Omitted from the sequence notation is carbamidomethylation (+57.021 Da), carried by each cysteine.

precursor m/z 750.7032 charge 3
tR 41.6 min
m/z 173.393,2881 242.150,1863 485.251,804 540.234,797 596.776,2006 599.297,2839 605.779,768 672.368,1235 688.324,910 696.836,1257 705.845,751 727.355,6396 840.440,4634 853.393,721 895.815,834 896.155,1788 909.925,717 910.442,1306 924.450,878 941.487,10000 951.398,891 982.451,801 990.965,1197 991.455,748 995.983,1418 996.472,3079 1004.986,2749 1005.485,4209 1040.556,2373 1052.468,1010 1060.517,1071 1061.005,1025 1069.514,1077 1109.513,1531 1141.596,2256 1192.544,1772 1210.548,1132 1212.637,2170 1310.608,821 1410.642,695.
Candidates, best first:
1. IQEENHTWATVTLQNYFR, probability 99%
Calculated monoisotopic mass: 2249.0865 Da
Error: +0.6 ppm
Share of listed intensity explained: 73%
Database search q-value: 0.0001
Precursor neutral mass: 2249.088 Da
Assignments: 242.150 b2; 485.251 y3; 596.776 b10-H2O++; 599.297 y4; 605.779 b10++; 696.836 b12-H2O++; 705.845 b12++; 727.355 y5; 840.440 y6; 924.450 y7-NH3; 941.487 y7; 995.983 y16-H2O++; 996.472 y16-NH3++; 1004.986 y16++; 1005.485 y16++ isotope; 1040.556 y8; 1109.513 b9; 1141.596 y9; 1192.544 b10-H2O; 1210.548 b10; 1212.637 y10

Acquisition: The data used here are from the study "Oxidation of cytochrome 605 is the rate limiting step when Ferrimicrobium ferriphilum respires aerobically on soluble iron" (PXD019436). The sample was obtained from Ferrimicrobium acidiphilum DSM 19497. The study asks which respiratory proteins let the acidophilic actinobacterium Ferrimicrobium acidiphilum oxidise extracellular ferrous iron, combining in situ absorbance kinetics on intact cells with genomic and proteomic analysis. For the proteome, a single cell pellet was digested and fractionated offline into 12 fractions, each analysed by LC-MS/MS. Experimental condition: run type: fraction series; strain: DSM 19497; material: cells; fraction: basic reverse phase fraction 02. Proteolysis: trypsin. Acquisition details: instrument Orbitrap Fusion, fragmentation HCD.